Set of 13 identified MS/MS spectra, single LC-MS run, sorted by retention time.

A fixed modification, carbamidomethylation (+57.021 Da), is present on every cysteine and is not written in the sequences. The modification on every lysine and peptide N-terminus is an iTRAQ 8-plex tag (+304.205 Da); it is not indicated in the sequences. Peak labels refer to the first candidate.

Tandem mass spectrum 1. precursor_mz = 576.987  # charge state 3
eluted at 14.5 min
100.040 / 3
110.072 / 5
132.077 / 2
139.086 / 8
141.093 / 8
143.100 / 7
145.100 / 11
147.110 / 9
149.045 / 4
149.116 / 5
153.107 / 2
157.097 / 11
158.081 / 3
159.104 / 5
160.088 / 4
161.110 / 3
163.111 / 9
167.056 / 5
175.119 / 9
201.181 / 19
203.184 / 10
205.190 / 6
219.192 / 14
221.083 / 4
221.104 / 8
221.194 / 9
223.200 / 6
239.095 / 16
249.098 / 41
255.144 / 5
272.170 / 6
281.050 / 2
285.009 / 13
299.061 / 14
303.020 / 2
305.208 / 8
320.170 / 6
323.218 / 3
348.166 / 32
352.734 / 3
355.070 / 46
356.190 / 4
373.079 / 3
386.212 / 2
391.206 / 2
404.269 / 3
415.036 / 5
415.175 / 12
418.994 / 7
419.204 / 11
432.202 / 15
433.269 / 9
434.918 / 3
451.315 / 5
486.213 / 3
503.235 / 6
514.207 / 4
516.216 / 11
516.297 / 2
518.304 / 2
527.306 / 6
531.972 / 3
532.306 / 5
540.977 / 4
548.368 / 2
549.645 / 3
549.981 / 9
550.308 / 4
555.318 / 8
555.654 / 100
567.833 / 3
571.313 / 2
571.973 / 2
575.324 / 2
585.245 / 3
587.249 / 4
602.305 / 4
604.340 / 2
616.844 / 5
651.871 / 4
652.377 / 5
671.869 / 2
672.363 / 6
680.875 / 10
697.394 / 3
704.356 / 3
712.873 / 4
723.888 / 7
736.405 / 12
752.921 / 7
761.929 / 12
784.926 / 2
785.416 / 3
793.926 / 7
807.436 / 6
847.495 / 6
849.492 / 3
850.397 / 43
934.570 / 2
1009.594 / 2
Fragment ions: y1 at 175.119, y2 at 272.170, y3(2+) at 352.734, y5 at 934.570, y6(2+) at 518.304, y7(2+) at 575.324, b1 at 433.269, y2-17 at 255.144, precursor-64(3+) at 555.654, precursor-17(3+) at 571.313
Top candidate: QM(+15.99)NTTEKPR
Match confidence: very likely, 90%
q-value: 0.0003
Precursor neutral mass: 1727.939 Da

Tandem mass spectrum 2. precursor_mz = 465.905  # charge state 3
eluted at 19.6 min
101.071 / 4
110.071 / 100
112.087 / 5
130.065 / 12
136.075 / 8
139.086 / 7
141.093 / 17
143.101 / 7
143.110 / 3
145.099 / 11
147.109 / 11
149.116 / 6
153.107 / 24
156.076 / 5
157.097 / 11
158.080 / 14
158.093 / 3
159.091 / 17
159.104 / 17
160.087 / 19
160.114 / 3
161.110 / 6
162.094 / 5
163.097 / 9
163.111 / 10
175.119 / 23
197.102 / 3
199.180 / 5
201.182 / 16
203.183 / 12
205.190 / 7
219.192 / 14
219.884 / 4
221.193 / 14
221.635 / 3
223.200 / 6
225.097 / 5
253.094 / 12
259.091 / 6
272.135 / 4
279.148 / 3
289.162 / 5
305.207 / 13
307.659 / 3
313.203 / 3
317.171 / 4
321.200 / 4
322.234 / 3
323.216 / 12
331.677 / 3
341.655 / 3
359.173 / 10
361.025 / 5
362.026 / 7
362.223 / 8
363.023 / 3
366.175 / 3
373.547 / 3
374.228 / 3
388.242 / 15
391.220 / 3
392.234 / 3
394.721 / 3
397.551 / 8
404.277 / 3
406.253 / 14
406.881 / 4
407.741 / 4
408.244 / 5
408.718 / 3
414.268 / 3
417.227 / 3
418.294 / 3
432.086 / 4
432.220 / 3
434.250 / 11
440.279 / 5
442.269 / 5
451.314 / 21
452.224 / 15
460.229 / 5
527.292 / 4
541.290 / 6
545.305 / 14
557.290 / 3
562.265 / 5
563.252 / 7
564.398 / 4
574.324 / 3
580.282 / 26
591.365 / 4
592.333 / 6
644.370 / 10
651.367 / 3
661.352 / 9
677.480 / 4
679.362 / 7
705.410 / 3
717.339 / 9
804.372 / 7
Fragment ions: y1 at 175.119, y2 at 289.162, y3 at 452.224, y4 at 580.282, y5 at 717.339, y5(2+) at 359.173, y6 at 804.372, b1 at 406.253, b2 at 592.333, b3 at 679.362, b4(2+) at 408.718, y1-17 at 158.093, y2-17 at 272.135, y4-17 at 563.252, b2-18 at 574.324, b3-18 at 661.352, a3 at 651.367, precursor-17(3+) at 460.229, immonium Q at 101.071, immonium H at 110.071, immonium R-17 at 112.087, immonium Y at 136.075, immonium W at 159.091
Top candidate: TWSHQYNR
Match confidence: near certain, 99%
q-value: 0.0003
Precursor neutral mass: 1394.693 Da

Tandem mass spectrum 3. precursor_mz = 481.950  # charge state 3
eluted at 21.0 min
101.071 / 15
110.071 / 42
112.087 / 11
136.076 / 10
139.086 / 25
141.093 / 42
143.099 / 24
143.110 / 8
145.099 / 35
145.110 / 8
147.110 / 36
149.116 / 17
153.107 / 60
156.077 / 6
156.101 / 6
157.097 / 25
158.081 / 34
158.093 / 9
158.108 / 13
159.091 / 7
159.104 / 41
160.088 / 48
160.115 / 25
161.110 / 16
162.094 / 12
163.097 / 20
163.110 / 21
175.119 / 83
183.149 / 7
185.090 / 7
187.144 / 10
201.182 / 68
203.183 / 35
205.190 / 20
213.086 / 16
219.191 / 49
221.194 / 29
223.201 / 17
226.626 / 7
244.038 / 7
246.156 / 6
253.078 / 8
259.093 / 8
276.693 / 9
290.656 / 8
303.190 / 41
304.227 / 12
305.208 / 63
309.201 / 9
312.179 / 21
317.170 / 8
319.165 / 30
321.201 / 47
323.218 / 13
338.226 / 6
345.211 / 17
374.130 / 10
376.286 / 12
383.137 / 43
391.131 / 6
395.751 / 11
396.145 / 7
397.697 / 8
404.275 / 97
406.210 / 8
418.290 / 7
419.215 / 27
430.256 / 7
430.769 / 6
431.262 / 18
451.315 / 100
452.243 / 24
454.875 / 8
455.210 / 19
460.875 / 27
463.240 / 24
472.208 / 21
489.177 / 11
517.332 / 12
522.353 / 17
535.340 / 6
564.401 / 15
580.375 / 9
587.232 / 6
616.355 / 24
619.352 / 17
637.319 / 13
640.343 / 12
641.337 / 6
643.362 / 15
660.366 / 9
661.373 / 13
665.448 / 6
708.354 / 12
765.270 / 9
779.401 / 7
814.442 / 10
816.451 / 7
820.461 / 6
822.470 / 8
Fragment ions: y1 at 451.315, y2 at 564.401, y3 at 665.448, b1 at 452.243, b3 at 637.319, b4 at 708.354, b5 at 779.401, y5-17(2+) at 395.751, immonium Q at 101.071, whole tag at 305.208
Top candidate: M(+15.99)QGAATIK
Match confidence: very likely, 90%
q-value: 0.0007
Precursor neutral mass: 1442.828 Da

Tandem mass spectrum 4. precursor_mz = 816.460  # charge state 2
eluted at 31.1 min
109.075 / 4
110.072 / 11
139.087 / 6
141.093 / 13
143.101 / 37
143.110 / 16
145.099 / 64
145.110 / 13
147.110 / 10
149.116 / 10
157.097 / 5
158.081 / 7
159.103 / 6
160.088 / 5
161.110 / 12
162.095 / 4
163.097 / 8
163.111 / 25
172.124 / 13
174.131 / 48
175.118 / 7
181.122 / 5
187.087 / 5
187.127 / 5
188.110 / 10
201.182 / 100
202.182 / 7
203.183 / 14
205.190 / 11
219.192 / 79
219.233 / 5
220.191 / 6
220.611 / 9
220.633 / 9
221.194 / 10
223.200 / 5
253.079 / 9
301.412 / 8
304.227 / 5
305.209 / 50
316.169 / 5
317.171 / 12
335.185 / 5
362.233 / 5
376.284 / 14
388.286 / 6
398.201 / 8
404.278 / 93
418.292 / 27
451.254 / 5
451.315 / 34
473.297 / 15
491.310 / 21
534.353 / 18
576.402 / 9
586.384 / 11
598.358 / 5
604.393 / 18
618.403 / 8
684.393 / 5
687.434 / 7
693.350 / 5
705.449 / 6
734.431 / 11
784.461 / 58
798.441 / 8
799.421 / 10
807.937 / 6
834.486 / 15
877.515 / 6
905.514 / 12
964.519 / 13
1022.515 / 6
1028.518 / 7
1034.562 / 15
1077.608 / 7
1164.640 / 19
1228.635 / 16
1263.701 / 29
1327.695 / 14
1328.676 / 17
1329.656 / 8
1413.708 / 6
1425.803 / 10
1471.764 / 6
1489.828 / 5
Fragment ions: y1 at 451.315, y2 at 598.358, y4 at 798.441, y6 at 1028.518, y8 at 1228.635, b1 at 404.278, b2 at 491.310, b3 at 604.393, b4 at 705.449, b5 at 834.486, b6 at 905.514, b7 at 1034.562, y2-64 at 534.353, y4-64 at 734.431, y6-64 at 964.519, y7-64 at 1077.608, y8-64 at 1164.640, b2-18 at 473.297, b3-18 at 586.384, b4-18 at 687.434, a1 at 376.284, a3 at 576.402, precursor-64(2+) at 784.461, precursor-17(2+) at 807.937, whole tag at 305.209
Top candidate: VSLTEAEM(+15.99)K
Match confidence: near certain, 99%
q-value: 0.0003
Precursor neutral mass: 1630.905 Da

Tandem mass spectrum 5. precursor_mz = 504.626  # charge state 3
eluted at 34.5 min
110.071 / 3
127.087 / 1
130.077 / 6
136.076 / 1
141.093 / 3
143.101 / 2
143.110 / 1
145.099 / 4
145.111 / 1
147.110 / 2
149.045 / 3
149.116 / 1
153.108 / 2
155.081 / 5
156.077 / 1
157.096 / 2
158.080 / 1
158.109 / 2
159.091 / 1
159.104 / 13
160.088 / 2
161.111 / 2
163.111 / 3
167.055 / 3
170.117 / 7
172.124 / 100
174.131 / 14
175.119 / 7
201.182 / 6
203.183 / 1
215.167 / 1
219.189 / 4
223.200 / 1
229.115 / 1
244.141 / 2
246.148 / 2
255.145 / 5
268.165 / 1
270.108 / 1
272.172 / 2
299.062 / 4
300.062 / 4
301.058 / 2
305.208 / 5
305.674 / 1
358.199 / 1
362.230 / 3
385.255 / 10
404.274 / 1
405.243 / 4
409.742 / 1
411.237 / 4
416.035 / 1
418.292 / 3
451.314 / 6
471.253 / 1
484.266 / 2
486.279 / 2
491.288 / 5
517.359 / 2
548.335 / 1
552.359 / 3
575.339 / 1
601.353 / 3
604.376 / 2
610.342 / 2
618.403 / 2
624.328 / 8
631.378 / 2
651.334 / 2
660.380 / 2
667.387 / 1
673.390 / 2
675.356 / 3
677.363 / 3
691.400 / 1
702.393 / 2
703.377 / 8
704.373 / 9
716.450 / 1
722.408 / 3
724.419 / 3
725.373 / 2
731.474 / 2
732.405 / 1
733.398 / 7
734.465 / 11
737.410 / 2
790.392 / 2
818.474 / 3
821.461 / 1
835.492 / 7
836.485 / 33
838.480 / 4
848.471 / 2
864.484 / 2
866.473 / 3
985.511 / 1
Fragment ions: y1 at 451.314, y2 at 552.359, y3 at 667.387, y4 at 724.419, y5 at 821.461, y5(2+) at 411.237, b1 at 491.288, b2 at 604.376, b3 at 691.400, b3-18 at 673.390, immonium W at 159.091, whole tag at 305.208
Top candidate: WISPGDTK
Match confidence: very likely, 90%
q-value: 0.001
Precursor neutral mass: 1510.856 Da

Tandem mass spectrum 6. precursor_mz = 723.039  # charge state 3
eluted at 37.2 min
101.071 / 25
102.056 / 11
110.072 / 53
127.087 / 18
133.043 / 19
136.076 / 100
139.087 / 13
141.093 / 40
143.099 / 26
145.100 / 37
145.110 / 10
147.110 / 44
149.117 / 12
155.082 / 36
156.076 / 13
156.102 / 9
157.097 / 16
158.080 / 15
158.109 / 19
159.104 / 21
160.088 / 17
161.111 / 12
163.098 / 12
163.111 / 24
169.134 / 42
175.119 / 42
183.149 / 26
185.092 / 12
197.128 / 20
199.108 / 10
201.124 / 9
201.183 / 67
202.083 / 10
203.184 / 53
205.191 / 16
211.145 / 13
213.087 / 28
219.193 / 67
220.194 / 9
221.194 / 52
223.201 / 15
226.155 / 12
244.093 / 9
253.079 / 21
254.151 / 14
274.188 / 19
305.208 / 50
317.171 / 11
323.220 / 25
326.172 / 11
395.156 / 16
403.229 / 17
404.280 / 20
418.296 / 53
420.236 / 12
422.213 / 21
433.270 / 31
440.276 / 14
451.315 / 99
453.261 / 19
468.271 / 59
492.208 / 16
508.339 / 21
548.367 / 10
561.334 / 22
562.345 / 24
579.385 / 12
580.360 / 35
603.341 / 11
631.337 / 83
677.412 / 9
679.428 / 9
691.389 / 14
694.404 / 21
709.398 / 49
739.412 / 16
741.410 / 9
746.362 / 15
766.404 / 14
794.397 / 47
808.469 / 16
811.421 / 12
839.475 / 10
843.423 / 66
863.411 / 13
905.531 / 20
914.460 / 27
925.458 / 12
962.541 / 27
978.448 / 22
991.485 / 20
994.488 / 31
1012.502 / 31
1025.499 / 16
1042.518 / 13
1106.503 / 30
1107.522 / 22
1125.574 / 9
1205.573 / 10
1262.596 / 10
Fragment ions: y1 at 175.119, y2 at 274.188, y3 at 403.229, y5 at 631.337, y6 at 746.362, y7 at 843.423, y7(2+) at 422.213, y8 at 914.460, y9 at 1042.518, b1 at 433.270, b2 at 561.334, b4 at 811.421, b6 at 925.458, b7 at 1012.502, b8 at 1125.574, y9-17 at 1025.499, b4-17 at 794.397, b7-18 at 994.488, internal SGG at 202.083, internal PDL at 326.172, immonium Q at 101.071, immonium E at 102.056, immonium Y at 136.076
Top candidate: QQYSGGSIQAPDLDEVR
Match confidence: near certain, 99%
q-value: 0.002
Precursor neutral mass: 2166.095 Da

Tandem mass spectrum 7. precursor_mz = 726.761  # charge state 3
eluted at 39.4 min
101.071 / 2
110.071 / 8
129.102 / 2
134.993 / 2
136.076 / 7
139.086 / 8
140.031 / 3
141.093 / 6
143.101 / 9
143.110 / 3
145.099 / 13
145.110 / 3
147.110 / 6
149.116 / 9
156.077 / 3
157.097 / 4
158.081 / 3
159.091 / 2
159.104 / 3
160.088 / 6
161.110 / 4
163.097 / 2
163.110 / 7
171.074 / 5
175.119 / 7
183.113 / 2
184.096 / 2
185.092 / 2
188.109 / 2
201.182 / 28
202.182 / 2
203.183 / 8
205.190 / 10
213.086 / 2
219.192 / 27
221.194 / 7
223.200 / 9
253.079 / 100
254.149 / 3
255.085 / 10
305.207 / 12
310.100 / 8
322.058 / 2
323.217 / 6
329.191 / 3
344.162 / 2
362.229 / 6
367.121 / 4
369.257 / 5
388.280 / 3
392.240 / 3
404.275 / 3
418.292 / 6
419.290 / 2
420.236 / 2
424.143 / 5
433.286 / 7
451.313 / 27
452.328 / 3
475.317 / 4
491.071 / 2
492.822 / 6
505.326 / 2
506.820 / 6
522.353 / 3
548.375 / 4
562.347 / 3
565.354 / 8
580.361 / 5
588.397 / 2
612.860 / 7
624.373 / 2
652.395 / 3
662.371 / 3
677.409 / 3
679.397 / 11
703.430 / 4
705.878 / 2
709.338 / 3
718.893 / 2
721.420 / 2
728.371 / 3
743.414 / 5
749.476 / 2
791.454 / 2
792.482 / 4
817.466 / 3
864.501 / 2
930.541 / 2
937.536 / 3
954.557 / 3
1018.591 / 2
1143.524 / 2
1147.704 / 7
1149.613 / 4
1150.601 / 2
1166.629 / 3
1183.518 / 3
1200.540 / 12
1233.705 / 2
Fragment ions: y1 at 451.313, y2 at 580.361, y5 at 954.557, y7 at 1166.629, b1(2+) at 369.257, b2(2+) at 433.286, b3(2+) at 506.820, b5(2+) at 612.860, b7(2+) at 743.414, y2-18 at 562.347, y7-17 at 1149.613, immonium Q at 101.071
Top candidate: KQFPDFNIEK
Match confidence: very likely, 90%
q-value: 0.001
Precursor neutral mass: 2177.261 Da

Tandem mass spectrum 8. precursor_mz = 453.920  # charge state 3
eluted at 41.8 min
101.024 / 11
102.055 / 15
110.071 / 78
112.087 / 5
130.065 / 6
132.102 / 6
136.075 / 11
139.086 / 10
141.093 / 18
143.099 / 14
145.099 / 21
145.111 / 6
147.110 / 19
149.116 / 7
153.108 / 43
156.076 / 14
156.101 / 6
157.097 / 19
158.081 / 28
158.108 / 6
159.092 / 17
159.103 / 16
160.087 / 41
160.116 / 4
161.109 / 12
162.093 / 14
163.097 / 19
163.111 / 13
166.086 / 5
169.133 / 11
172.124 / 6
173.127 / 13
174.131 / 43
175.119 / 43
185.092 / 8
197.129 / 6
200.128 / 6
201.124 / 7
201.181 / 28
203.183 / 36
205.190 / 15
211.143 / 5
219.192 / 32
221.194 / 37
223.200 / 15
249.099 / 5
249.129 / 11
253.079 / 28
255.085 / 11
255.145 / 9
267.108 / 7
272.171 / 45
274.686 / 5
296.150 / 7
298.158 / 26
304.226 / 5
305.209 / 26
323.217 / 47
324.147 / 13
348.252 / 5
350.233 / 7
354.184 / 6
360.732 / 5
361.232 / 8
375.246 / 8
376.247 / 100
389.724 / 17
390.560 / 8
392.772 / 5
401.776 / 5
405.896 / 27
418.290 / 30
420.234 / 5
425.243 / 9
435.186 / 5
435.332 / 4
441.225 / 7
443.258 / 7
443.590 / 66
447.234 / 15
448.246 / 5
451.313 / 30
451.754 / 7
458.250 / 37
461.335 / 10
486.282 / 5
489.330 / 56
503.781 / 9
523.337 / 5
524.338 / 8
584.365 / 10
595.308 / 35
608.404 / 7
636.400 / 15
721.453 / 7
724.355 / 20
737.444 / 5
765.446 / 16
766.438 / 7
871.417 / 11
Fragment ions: y1 at 175.119, y2 at 272.171, y3 at 458.250, y4 at 595.308, y4(2+) at 298.158, y5 at 724.355, y6 at 871.417, b1 at 376.247, b2 at 489.330, b3 at 636.400, b4 at 765.446, b5(2+) at 451.754, y2-17 at 255.145, y3-17 at 441.225, a1 at 348.252, a2 at 461.335, a3 at 608.404, a4 at 737.444, precursor-17(3+) at 448.246, immonium E at 102.055, immonium H at 110.071, immonium R-17 at 112.087, immonium W at 159.092
Top candidate: ALFEHWPR
Match confidence: near certain, 99%
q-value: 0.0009
Precursor neutral mass: 1358.738 Da

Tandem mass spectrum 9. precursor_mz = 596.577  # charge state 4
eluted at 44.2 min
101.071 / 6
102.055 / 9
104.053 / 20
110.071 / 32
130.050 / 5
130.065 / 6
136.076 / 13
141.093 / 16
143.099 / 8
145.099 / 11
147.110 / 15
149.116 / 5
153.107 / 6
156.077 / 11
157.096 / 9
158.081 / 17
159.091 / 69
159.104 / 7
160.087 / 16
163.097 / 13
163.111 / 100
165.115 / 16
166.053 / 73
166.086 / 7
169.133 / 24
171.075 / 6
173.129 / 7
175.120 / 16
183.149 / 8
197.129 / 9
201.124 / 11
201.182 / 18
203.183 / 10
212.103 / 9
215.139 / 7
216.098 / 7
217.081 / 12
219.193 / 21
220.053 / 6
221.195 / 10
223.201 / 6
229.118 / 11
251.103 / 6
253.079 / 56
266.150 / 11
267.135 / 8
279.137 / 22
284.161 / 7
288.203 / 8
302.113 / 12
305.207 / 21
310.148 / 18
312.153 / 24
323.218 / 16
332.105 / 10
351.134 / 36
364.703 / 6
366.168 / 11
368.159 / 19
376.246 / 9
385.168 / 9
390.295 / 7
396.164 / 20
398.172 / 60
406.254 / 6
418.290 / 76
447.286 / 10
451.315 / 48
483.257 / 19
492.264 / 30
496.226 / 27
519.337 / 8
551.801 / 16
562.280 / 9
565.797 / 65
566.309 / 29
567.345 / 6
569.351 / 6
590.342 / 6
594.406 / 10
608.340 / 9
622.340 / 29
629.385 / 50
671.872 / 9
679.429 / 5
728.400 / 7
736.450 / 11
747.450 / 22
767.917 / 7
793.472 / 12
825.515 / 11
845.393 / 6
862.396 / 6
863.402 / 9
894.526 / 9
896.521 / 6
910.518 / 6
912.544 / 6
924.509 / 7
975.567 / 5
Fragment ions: y1 at 451.315, y3 at 679.429, y4 at 736.450, y6 at 910.518, b4 at 728.400, b4(2+) at 364.703, b7(2+) at 492.264, b8(2+) at 565.797, b9(2+) at 622.340, b10(2+) at 671.872, b7-18(2+) at 483.257, immonium Q at 101.071, immonium M at 104.053, immonium H at 110.071
Top candidate: GHQTPSAFLVMSSGLDK
Match confidence: near certain, 99%
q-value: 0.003
Precursor neutral mass: 2382.279 Da

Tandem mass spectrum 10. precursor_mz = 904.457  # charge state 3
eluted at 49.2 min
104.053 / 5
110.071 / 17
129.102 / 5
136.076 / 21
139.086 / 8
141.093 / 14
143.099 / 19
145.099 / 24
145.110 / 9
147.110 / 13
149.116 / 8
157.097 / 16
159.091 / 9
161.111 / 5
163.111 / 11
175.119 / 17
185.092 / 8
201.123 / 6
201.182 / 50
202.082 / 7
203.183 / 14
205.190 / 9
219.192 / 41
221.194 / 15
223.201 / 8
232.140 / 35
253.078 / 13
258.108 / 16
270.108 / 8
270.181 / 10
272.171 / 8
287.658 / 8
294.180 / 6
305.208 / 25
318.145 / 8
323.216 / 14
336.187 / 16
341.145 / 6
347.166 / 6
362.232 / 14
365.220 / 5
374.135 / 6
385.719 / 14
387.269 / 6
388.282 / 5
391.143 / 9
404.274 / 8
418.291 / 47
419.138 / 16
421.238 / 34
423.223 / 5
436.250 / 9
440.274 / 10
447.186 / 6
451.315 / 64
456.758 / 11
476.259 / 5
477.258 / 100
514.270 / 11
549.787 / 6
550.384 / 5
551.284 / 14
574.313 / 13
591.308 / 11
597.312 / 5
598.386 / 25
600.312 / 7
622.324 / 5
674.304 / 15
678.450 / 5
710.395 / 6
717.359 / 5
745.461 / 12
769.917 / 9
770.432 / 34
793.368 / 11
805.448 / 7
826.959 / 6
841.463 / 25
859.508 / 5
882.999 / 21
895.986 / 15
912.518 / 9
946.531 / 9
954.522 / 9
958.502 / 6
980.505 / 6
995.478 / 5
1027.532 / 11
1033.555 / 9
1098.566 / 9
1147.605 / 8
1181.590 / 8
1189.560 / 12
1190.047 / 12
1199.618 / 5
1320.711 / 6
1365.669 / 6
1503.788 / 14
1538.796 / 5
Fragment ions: y1 at 451.315, y2 at 598.386, y3 at 745.461, y4 at 859.508, y5 at 946.531, y6 at 1033.555, y7 at 1147.605, y9 at 1365.669, b1 at 362.232, b2 at 477.258, b3 at 574.313, b5 at 770.432, b6 at 841.463, b7 at 912.518, b8 at 1027.532, b9 at 1098.566, b10 at 1199.618, b10-18 at 1181.590, internal AAD at 258.108, internal PPV at 294.180, internal PPVA at 365.220, internal PPVAAD at 551.284, immonium M at 104.053
Top candidate: GDPPVAADATFSMNSSNFFK
Match confidence: near certain, 99%
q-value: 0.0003
Precursor neutral mass: 2710.349 Da

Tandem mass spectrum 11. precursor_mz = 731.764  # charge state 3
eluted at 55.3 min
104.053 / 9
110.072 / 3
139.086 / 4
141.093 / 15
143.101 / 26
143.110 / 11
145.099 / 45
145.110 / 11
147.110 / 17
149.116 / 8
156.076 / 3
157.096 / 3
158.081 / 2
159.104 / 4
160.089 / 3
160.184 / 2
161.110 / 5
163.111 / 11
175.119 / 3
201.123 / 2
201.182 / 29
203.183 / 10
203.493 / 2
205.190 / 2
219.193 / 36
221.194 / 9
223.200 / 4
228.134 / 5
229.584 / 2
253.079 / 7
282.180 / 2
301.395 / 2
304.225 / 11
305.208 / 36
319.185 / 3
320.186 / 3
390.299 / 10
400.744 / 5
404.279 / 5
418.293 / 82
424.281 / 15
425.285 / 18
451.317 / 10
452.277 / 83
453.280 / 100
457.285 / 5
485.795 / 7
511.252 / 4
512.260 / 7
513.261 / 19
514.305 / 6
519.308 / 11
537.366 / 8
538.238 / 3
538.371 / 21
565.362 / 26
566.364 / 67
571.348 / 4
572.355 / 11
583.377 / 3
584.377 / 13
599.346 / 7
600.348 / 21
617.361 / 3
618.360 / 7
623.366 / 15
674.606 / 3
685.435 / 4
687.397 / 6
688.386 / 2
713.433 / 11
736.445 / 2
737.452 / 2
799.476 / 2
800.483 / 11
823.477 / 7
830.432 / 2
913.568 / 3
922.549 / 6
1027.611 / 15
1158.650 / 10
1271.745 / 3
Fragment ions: y1 at 451.317, y3 at 623.366, y4 at 736.445, y5 at 823.477, y6 at 922.549, b1 at 404.279, b2 at 519.308, b4 at 687.397, b5 at 800.483, b6 at 913.568, b8 at 1027.611, b9 at 1158.650, b10 at 1271.745, immonium M at 104.053
Top candidate: VDPAIIGGMIVSIGDK
Match confidence: very likely, 90%
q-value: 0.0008
Precursor neutral mass: 2192.270 Da

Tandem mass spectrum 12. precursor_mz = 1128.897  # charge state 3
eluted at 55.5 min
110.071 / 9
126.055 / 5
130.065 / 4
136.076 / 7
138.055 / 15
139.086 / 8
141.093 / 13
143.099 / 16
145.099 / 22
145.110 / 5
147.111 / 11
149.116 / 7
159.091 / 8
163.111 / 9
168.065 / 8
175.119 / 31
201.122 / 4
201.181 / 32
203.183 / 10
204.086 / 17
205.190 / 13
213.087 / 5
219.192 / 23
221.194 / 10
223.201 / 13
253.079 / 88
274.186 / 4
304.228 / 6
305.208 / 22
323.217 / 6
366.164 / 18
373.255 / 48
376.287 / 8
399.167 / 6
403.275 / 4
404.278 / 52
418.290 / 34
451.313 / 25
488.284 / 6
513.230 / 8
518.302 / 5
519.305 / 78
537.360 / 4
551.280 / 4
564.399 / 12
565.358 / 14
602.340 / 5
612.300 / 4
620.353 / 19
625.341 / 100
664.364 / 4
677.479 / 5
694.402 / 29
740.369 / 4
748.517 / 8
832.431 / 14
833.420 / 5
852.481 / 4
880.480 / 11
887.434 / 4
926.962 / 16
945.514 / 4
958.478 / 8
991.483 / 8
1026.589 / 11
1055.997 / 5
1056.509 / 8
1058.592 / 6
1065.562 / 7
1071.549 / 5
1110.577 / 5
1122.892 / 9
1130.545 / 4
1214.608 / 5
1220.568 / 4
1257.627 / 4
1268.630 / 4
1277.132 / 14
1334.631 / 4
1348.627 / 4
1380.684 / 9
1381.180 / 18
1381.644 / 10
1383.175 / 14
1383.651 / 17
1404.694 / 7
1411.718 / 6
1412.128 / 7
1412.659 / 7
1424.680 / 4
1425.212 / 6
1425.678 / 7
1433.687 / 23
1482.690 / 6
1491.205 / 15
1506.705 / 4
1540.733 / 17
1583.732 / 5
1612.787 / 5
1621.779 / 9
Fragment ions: y1 at 175.119, y2 at 274.186, y3 at 373.255, y4 at 488.284, y5 at 625.341, y6 at 740.369, y7 at 887.434, y8 at 958.478, y9 at 1071.549, y10 at 1257.627, y11 at 1404.694, y14(2+) at 926.962, y15(2+) at 991.483, y16(2+) at 1055.997, y19(2+) at 1220.568, y20(2+) at 1277.132, y21(2+) at 1334.631, y22(2+) at 1383.175, y23(2+) at 1433.687, y24(2+) at 1491.205, b1 at 404.278, b2 at 519.305, b3 at 620.353, b5 at 832.431, b6 at 945.514, b7 at 1058.592, b20(2+) at 1380.684, b22(2+) at 1506.705, y20-17(2+) at 1268.630, y23-18(2+) at 1424.680, y24-17(2+) at 1482.690, b3-18 at 602.340, a1 at 376.287, precursor-18(3+) at 1122.892, internal LS at 201.122, internal PD at 213.087, immonium H at 110.071, immonium Y at 136.076, immonium W at 159.091, b20(2+)+i at 1381.180
Top candidate: VDTPDILSEEEYREFWIAFDHDVVR
Match confidence: near certain, 99%
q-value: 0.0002
Precursor neutral mass: 3383.669 Da

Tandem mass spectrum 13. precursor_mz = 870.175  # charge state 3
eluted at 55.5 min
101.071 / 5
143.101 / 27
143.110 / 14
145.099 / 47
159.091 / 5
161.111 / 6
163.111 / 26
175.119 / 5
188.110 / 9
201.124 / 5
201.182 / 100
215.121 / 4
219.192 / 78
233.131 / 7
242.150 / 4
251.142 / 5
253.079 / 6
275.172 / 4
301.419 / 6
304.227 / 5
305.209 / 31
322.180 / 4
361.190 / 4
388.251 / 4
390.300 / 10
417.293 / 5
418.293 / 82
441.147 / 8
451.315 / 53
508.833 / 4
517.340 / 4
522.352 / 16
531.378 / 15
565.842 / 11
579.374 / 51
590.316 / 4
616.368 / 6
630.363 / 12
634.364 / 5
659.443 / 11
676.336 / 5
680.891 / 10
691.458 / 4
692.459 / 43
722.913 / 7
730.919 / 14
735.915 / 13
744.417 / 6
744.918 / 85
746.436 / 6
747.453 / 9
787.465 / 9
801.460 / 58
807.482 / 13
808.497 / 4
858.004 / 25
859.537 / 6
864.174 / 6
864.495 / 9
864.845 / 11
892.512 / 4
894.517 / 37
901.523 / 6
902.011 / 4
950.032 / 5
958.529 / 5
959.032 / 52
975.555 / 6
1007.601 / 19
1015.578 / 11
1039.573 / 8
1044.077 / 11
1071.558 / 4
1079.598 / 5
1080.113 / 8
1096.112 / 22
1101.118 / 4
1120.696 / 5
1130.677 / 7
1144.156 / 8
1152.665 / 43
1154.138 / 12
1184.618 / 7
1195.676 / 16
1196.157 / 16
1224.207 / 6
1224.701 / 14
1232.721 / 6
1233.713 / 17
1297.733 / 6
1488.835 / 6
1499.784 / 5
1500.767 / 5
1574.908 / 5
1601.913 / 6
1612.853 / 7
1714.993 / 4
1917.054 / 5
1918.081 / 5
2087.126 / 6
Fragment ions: y1 at 451.315, y2 at 522.352, y3 at 579.374, y4 at 692.459, y5 at 807.482, y6 at 894.517, y7 at 1007.601, y8 at 1120.696, y15(2+) at 975.555, y16(2+) at 1039.573, y17(2+) at 1096.112, b1 at 418.293, b2 at 531.378, b3 at 659.443, b7 at 1130.677, b7(2+) at 565.842, b8(2+) at 630.363, b9(2+) at 680.891, b10 at 1488.835, b10(2+) at 744.918, b11 at 1601.913, b11(2+) at 801.460, b12 at 1714.993, b12(2+) at 858.004, b13(2+) at 901.523, b14 at 1917.054, b14(2+) at 959.032, b15(2+) at 1015.578, b16 at 2087.126, b16(2+) at 1044.077, b17(2+) at 1079.598, y9-17(2+) at 616.368, y11-18(2+) at 730.919, b10-18(2+) at 735.915, b13-18(2+) at 892.512, b14-18(2+) at 950.032, a1 at 390.300, precursor-18(3+) at 864.174, precursor-17(3+) at 864.495, internal SI at 201.124, internal LQ at 242.150, immonium Q at 101.071, whole tag at 305.209
Top candidate: ILQSIRDETQIISDLGAK
Match confidence: near certain, 99%
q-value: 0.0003
Precursor neutral mass: 2607.503 Da

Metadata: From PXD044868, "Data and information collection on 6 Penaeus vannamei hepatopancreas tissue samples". In terms of species, the sample is from Penaeus vannamei. Recorded for this sample: material: hepatopancreas; treatment: white spot syndrome virus infection; time: 12 h post infection. Proteolysis: trypsin. The mass spectrometer was Q Exactive HF.